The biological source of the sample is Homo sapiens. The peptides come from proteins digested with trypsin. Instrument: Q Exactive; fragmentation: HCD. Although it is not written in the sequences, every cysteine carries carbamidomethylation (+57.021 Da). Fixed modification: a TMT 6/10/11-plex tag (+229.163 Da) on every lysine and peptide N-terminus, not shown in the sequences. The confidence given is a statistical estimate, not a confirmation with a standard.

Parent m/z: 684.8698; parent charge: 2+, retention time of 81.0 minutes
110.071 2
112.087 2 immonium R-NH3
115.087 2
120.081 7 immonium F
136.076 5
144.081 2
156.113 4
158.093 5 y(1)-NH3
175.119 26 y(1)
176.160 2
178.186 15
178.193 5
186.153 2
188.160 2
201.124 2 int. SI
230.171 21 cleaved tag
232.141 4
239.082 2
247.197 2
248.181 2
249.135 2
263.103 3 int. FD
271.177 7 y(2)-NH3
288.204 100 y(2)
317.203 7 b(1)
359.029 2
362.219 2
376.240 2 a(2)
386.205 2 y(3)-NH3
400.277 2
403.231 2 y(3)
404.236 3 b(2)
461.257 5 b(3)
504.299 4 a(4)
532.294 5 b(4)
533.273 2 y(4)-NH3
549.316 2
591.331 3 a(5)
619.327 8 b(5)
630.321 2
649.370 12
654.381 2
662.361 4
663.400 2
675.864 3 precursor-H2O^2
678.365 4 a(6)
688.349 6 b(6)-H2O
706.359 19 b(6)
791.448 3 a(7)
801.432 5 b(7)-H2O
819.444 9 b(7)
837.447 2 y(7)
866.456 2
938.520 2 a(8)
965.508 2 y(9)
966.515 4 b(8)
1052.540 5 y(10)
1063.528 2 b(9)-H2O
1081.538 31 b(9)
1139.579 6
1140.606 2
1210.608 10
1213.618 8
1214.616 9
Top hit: SSGASSIFDLR (firm)
PTMs: only the fixed ones | Elemental formula: C56[13C]4H98N15[15N]O20 | Calculated monoisotopic mass: 1367.7248 Da | Explained intensity: 72% | Bond coverage: 10 of 10 | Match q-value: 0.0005 | Precursor neutral mass: 1367.725 Da | Order not shown by the fragments: none